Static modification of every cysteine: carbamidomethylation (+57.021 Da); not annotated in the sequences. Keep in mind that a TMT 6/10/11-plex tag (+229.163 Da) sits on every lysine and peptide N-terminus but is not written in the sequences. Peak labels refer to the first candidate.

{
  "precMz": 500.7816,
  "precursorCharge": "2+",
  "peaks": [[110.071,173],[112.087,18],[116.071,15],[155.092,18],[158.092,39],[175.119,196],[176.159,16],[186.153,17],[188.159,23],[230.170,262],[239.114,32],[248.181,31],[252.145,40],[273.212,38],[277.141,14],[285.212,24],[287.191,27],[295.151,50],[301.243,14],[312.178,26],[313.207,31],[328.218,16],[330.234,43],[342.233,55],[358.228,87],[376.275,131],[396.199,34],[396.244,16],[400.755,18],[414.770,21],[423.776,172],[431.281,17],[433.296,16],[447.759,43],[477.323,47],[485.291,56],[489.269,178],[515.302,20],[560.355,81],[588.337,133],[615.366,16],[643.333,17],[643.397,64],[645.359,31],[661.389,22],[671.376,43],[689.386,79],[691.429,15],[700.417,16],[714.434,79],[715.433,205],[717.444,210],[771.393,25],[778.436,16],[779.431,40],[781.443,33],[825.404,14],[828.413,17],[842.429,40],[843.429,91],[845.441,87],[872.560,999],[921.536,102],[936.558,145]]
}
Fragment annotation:
imm. H	110.071
imm. R-17	112.087
y1-17	158.092
y1	175.119
whole tag	230.170
b1	287.191
y2-17	295.151
y2	312.178
a2	330.234
b2	358.228
y3-17	396.199
b3	489.269
b4	588.337
y5	643.333
a5	661.389
b5-18	671.376
b5	689.386
Potential peptides:
1) GAMVTHR (99%)
Mods: only the fixed ones
Formula: C39[13C]4H74N13[15N]O11S
Calculated monoisotopic mass: 999.5487 Da
Explained intensity: 30%
Bond coverage: 6 of 6
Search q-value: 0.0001
From protein: Long-chain-fatty-acid--CoA ligase 1 (ACSL1, P33121)
Neutral mass: 999.549 Da
Residues whose order the peaks leave open: none

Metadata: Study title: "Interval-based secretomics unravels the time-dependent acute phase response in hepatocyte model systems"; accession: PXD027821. The sample was prepared from Homo sapiens. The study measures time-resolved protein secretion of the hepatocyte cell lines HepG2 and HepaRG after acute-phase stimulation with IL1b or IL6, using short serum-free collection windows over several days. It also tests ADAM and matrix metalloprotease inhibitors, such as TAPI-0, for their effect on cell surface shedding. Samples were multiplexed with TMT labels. Digestion enzyme: trypsin. MS used: Q Exactive.